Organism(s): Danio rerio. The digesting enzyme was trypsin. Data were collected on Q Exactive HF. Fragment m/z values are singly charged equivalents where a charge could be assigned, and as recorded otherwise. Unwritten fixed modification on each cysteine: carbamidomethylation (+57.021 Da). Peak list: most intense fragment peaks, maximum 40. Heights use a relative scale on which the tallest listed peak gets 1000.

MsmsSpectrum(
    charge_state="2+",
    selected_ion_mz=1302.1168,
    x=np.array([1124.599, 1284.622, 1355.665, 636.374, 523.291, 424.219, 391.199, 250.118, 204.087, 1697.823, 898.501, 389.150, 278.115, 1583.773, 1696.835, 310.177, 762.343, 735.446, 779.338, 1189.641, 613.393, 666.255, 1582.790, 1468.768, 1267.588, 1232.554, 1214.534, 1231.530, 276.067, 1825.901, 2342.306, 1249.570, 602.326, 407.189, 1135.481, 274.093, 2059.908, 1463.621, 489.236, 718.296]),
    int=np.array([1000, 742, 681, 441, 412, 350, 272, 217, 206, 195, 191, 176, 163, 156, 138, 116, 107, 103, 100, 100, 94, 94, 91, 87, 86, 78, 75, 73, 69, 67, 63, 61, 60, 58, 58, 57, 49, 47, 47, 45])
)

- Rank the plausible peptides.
  NYLCDLQNNLACPEYVIVNYK
Chance of being right: 0.99

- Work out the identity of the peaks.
  a2	250.12
internal-CD	276.07
b2	278.12
y2	310.18
internal-LCD	389.15
b3	391.20
y3-17	407.19
y3	424.22
internal-PEYV	489.24
y4	523.29
y5	636.37
b5	666.26
y6	735.45
b6	779.34
y7	898.50
y9	1124.60
b9	1135.48
b10-17	1231.53
y10-17	1267.59
y10	1284.62
y11	1355.67
y12	1468.77
y13	1582.79
y14	1696.84